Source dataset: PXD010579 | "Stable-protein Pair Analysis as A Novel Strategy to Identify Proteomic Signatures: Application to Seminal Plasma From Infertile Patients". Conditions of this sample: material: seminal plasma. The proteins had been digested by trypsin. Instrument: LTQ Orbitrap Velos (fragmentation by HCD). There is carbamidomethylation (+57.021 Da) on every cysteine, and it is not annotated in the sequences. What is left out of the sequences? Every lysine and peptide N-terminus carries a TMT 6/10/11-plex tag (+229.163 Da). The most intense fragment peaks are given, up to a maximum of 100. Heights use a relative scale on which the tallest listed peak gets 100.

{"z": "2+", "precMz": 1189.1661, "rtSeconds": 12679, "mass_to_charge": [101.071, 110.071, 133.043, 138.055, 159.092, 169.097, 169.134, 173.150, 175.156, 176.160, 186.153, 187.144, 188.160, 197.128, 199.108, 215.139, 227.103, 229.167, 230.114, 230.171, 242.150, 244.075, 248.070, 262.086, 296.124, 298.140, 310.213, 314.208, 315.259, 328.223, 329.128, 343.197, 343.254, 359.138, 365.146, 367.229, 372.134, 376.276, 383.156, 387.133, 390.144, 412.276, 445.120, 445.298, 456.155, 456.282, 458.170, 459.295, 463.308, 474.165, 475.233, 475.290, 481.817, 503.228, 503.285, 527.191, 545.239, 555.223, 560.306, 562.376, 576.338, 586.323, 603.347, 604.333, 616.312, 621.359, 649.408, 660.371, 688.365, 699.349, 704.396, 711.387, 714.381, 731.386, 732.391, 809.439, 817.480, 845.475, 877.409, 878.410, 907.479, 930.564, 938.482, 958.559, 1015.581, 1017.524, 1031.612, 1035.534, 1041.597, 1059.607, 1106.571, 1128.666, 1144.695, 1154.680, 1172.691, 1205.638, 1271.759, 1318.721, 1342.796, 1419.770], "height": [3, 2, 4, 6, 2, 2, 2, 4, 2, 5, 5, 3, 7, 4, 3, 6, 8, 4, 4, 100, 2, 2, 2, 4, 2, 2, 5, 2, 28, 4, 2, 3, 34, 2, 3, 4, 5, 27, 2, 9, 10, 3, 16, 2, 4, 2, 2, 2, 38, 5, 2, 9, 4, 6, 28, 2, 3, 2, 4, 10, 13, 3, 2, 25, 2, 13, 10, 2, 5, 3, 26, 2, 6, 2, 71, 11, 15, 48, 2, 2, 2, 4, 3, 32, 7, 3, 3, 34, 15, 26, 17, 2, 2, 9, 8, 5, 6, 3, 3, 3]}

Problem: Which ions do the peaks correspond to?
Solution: immonium Q (101.071) | immonium C(cam) (133.043) | int(AP) (169.097) | int(LT-CO) (187.144) | int(LT-H2O) (197.128) | int(PE-CO) (199.108) | int(LT) (215.139) | int(PE) (227.103) | int(TQ) (230.114) | tag ion (230.171) | int(QL) (242.150) | int(CT-H2O) (244.075) | int(CS) (248.070) | int(CT) (262.086) | int(APE) (298.140) | int(LLT-H2O) (310.213) | int(TLV) (314.208) | a1 (315.259) | int(LLT) (328.223) | int(TQL) (343.197) | b1 (343.254) | int(CTQ-H2O) (372.134) | y1 (376.276) | int(PEC) (387.133) | int(CTQ) (390.144) | y2-H2O (445.298) | int(TQLL) (456.282) | int(APEC) (458.170) | y2 (463.308) | int(PECS) (474.165) | a2 (475.290) | int(CTQL) (503.228) | b2 (503.285) | y3 (562.376) | a3 (576.338) | b3-H2O (586.323) | b3 (604.333) | y4 (649.408) | a4 (704.396) | b4-H2O (714.381) | b4 (732.391) | y5 (809.439) | a5 (817.480) | b5 (845.475) | a6 (930.564) | y6 (938.482) | b6 (958.559) | y7-H2O (1017.524) | a7 (1031.612) | y7 (1035.534) | b7-H2O (1041.597) | b7 (1059.607) | y8 (1106.571) | a8 (1144.695) | b8-H2O (1154.680) | b8 (1172.691) | y9 (1205.638) | b9 (1271.759) | y10 (1318.721) | b10 (1342.796) | y11 (1419.770)

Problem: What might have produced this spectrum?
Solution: {"ICTQLLTLVAPECSVSK": 0.99}

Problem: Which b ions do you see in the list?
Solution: b1, b2, b3, b4, b5, b6, b7, b8, b9 and b10.

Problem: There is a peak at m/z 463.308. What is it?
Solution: m/z 463.308 is due to y2, that is, the last 2 residues (SK), charge 1+.

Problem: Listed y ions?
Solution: y1, y2, y3, y4, y5, y6, y7, y8, y9, y10 and y11.

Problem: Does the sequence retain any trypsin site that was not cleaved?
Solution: The peptide contains none.